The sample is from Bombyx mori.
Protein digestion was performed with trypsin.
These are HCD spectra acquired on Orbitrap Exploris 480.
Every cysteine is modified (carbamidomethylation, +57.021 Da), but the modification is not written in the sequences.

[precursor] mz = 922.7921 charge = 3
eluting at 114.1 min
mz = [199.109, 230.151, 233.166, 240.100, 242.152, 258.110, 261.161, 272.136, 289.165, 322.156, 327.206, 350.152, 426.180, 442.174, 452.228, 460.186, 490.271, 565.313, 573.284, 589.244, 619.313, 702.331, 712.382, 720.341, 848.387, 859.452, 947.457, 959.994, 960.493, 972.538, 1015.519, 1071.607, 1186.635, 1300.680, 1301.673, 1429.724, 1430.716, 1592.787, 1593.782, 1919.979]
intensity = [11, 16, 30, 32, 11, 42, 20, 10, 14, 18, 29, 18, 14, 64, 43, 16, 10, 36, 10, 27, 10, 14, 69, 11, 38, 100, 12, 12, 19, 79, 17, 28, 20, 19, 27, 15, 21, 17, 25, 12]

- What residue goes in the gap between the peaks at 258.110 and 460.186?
  Taking the difference yields 202.076, in agreement with tryptophan (W) with oxidation, residue mass 202.074.

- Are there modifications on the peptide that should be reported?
  Yep: oxidation on W3.

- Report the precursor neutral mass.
  The m/z less the proton mass (1.00728), all multiplied by 3, is 2765.354 Da.

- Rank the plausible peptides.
  1. EQW(+15.99)FLQPTKYENDVLFFIYNR [90%]

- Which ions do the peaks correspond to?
  PT internal at 199.109 | TK internal at 230.151 | FL-CO internal at 233.166 | b2-H2O+ at 240.100 | LQ internal at 242.152 | b2+ at 258.110 | FL internal at 261.161 | y2-NH3+ at 272.136 | y2+ at 289.165 | W(+15.99)F-CO internal at 322.156 | PTK internal at 327.206 | W(+15.99)F internal at 350.152 | b3-H2O+ at 442.174 | y3+ at 452.228 | b3+ at 460.186 | PTKY internal at 490.271 | y4+ at 565.313 | b4-H2O+ at 589.244 | PTKYE internal at 619.313 | b5-H2O+ at 702.331 | y5+ at 712.382 | b5+ at 720.341 | y6+ at 859.452 | y15++ at 959.994 | y15++ isotope at 960.493 | y7+ at 972.538 | y16-NH3++ at 1015.519 | y8+ at 1071.607 | y9+ at 1186.635 | y10+ at 1300.680 | y10+ isotope at 1301.673 | y11+ at 1429.724 | y11+ isotope at 1430.716 | y12+ at 1592.787 | y12+ isotope at 1593.782

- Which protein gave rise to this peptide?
  Low molecular mass lipoprotein PBMHPC-21 (P09337), residues 203 to 223 (other genes whose proteins hold it: 1).

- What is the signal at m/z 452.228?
  Peak m/z 452.228 -> y3+: the last 3 residues (YNR), charge 1+.

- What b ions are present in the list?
  b2, b3 and b5.